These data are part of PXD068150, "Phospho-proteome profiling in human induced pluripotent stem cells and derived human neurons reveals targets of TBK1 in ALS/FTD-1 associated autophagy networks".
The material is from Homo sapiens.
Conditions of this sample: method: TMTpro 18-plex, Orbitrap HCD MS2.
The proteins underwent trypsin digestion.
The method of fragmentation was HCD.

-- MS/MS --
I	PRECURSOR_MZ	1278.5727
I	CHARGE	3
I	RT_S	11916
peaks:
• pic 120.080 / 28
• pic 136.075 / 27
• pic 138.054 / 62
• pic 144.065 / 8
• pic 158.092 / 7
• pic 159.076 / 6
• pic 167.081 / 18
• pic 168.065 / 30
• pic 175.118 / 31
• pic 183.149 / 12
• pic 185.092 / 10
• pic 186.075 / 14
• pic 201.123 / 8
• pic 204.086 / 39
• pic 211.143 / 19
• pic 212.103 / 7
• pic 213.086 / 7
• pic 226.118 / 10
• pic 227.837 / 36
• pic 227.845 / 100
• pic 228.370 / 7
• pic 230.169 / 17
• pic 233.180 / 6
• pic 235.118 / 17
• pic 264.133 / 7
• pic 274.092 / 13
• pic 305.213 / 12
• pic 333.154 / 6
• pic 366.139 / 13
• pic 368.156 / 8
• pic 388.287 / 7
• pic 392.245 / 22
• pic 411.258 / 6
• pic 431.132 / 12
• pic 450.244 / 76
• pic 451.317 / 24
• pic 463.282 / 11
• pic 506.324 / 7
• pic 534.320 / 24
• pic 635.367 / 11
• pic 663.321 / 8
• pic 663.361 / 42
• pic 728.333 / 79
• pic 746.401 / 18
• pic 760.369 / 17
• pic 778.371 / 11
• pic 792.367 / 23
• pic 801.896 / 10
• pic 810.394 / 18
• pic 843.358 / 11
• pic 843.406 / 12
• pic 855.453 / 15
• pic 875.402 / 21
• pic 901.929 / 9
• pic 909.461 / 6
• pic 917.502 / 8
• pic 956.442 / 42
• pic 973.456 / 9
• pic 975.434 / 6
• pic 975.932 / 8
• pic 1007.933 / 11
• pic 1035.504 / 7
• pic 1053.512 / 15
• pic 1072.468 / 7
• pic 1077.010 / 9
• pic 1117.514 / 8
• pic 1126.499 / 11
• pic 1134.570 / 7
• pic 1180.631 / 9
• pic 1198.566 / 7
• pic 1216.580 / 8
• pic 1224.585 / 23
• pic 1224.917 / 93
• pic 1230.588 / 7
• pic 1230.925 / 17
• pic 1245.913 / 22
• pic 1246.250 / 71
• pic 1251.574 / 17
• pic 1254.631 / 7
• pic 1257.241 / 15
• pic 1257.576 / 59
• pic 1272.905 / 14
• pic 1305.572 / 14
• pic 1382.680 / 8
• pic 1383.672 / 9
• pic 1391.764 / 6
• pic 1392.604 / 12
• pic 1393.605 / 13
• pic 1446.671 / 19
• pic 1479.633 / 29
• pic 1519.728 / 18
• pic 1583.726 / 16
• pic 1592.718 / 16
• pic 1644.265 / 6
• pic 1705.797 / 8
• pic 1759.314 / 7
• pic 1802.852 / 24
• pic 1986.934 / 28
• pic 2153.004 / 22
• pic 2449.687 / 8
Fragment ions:
175.118: y1
450.244: y3
728.333: y5
843.358: y6
956.442: y7
1305.572: y10
1392.604: y11
1479.633: y12
1592.718: y13
1705.797: y14
1802.852: y15
901.929: y15++
1986.934: y17
392.245: b1
463.282: b2
534.320: b3
663.361: b4
810.394: b5
973.456: b6
1117.514: b8
1216.580: b9
1446.671: b11
1583.726: b12
792.367: b12++
158.092: y1-NH3
2153.004: y19-H3PO4
1077.010: y19-H3PO4++
1393.605: y24-H2O++
746.401: b5-CH4SO
909.461: b6-CH4SO
1053.512: b8-CH4SO
1198.566: b9-H2O
1519.728: b12-CH4SO
875.402: b14-H3PO4++
506.324: a3
635.367: a4
1245.913: precursor-H3PO4+++
1257.241: precursor-CH4SO+++
1272.905: precursor-NH3+++
167.081: internal PS-H2O
183.149: internal PL-CO
185.092: internal PS
201.123: internal VT
211.143: internal PL
235.118: internal HP
368.156: internal TEH
411.258: internal SPLL
120.080: imm. F
136.075: imm. Y
305.213: whole tag
1246.250: precursor-H3PO4+++ 13C
1257.576: precursor-CH4SO+++ 13C
Best hit: [TMTpro]-SAAEM[Oxidation]YGSVTEHPS[Phospho]PSPLLSSSFDLDYDFQR (very high)
PTMs: a TMTpro tag on the N-terminus, oxidation on M5 and phosphorylation on S14
Formula: C159[13C]7H247N38[15N]2O60PS
Calculated mass: 3832.7140 Da
Share of listed intensity explained: 58%
Bonds covered: 22 of 30
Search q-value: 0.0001
Protein: Heterogeneous nuclear ribonucleoproteins C1/C2 (HNRNPC, P07910)
Protein's organism: Homo sapiens